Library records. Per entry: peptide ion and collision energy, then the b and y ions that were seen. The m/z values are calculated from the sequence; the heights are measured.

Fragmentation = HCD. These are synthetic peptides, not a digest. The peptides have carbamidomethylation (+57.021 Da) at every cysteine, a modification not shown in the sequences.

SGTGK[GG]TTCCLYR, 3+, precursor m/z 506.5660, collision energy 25
145.06 / 22 b2;
175.12 / 14 y1;
246.11 / 11 b3;
306.15 / 10 y4^2;
338.18 / 42 y2;
374.19 / 4 b7^2;
386.17 / 27 y5^2;
436.69 / 20 y6^2;
451.27 / 54 y3;
454.20 / 4 b8^2;
487.22 / 11 y7^2;
545.27 / 9 b5;
608.28 / 27 y8^2;
611.30 / 100 y4;
636.79 / 61 y9^2;
687.32 / 54 y10^2;
715.83 / 21 y11^2;
747.36 / 9 b7;
771.33 / 75 y5;
872.38 / 24 y6;
907.39 / 3 b8;
973.42 / 29 y7

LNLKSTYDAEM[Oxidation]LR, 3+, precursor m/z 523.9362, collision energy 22
175.12 / 12 y1;
228.13 / 3 b2;
282.64 / 6 y4^2;
288.20 / 10 y2;
318.16 / 24 y5^2;
329.20 / 4 b6^2;
375.68 / 26 y6^2;
410.73 / 11 b7^2;
435.24 / 36 y3;
457.21 / 23 y7^2;
468.25 / 38 b8^2;
469.31 / 17 b4;
503.76 / 14 b9^2;
551.25 / 6 y9^2;
564.28 / 71 y4;
568.29 / 4 b10^2;
635.32 / 82 y5;
657.39 / 25 b6;
728.86 / 34 y12^2;
750.35 / 100 y6;
820.46 / 19 b7;
913.41 / 9 y7;
935.48 / 18 b8;
1006.52 / 6 b9;
1014.46 / 4 y8

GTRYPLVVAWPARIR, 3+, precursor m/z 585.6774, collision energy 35
158.09 / 4 b3^2;
159.08 / 10 b2;
175.12 / 51 y1;
288.15 / 17 b5^2;
288.20 / 5 y2;
306.70 / 50 y5^2;
315.18 / 18 b3;
344.69 / 14 b6^2;
394.23 / 22 b7^2;
399.74 / 21 y6^2;
435.26 / 15 y7^2;
443.76 / 11 b8^2;
478.24 / 9 b4;
479.28 / 6 b9^2;
484.79 / 15 y8^2;
515.34 / 6 y4;
534.33 / 9 y9^2;
572.32 / 4 b10^2;
590.87 / 9 y10^2;
612.39 / 100 y5;
639.40 / 65 y11^2;
656.36 / 2 b12^2;
688.38 / 46 b6;
720.93 / 37 y12^2;
734.41 / 23 b13^2;
787.45 / 62 b7;
790.96 / 12 b14^2;
798.47 / 17 y6;
869.51 / 23 y7;
886.51 / 17 b8;
957.55 / 44 b9;
968.58 / 9 y8;
1067.65 / 2 y9;
1143.63 / 7 b10

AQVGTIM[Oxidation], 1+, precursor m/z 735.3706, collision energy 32
166.05 / 100 y1;
200.10 / 88 b2;
279.14 / 81 y2;
299.17 / 18 b3;
380.18 / 13 y3;
437.21 / 15 y4;
457.24 / 19 b5;
536.27 / 32 y5;
570.32 / 6 b6

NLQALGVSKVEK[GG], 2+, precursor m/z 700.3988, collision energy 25
228.13 / 13 b2;
261.16 / 21 y1;
356.19 / 29 b3;
390.20 / 10 y2;
427.23 / 44 b4;
489.27 / 5 y3;
540.31 / 19 b5;
586.84 / 19 y10^2;
597.34 / 6 b6;
617.36 / 9 y4;
643.38 / 17 y11^2;
696.40 / 9 b7;
704.39 / 37 y5;
783.44 / 3 b8;
803.46 / 16 y6;
860.48 / 100 y7;
911.53 / 2 b9;
973.57 / 44 y8;
1010.60 / 10 b10;
1044.60 / 47 y9;
1139.64 / 16 b11;
1172.66 / 14 y10

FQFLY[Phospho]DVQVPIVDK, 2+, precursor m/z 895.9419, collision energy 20
147.11 / 2 y1;
262.14 / 13 y2;
276.13 / 41 b2;
361.21 / 9 y3;
423.20 / 24 b3;
536.29 / 9 b4;
571.34 / 100 y5;
670.41 / 20 y6;
684.84 / 2 y11^2;
758.38 / 55 y12^2;
779.32 / 11 b5;
798.47 / 14 y7;
822.41 / 2 y13^2;
894.34 / 6 b6;
897.54 / 7 y8;
993.41 / 13 b7;
1012.57 / 13 y9;
1121.47 / 12 b8;
1220.54 / 62 b9;
1255.60 / 27 y10;
1368.68 / 21 y11;
1430.68 / 3 b11;
1515.75 / 34 y12;
1529.74 / 2 b12

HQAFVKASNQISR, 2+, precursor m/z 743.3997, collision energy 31
175.12 / 23 y1;
262.15 / 47 y2;
266.12 / 77 b2;
337.16 / 18 b3;
375.24 / 9 y3;
484.23 / 19 b4;
575.32 / 5 y10^2;
583.30 / 28 b5;
610.84 / 22 y11^2;
612.83 / 9 b11^2;
617.34 / 6 y5;
674.87 / 43 y12^2;
704.37 / 18 y6;
775.41 / 40 y7;
903.50 / 49 y8;
1002.57 / 29 y9;
1149.64 / 37 y10;
1220.67 / 100 y11;
1224.65 / 7 b11;
1311.68 / 21 b12;
1348.73 / 15 y12

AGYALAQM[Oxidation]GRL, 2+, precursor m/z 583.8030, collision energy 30
129.07 / 3 b2;
132.10 / 8 y1;
288.20 / 2 y2;
292.13 / 77 b3;
345.22 / 13 y3;
346.18 / 4 y6^2;
363.17 / 47 b4;
402.72 / 9 y7^2;
438.24 / 6 y8^2;
476.25 / 12 b5;
492.26 / 18 y4;
519.77 / 5 y9^2;
547.29 / 6 b6;
620.32 / 46 y5;
691.36 / 100 y6;
804.44 / 69 y7;
875.48 / 35 y8;
1038.54 / 2 y9;
1095.56 / 2 y10

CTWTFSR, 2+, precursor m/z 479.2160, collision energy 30
175.12 / 12 y1;
262.09 / 22 b2;
262.15 / 12 y2;
409.22 / 22 y3;
448.16 / 1 b3;
510.27 / 59 y4;
696.35 / 100 y5;
797.39 / 21 y6

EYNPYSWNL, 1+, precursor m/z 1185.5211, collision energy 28
246.14 / 9 y2;
293.11 / 9 b2;
407.16 / 28 b3;
504.21 / 10 b4;
519.26 / 10 y4;
667.27 / 10 b5;
754.30 / 20 b6;
779.37 / 100 y6;
893.42 / 12 y7;
940.38 / 21 b7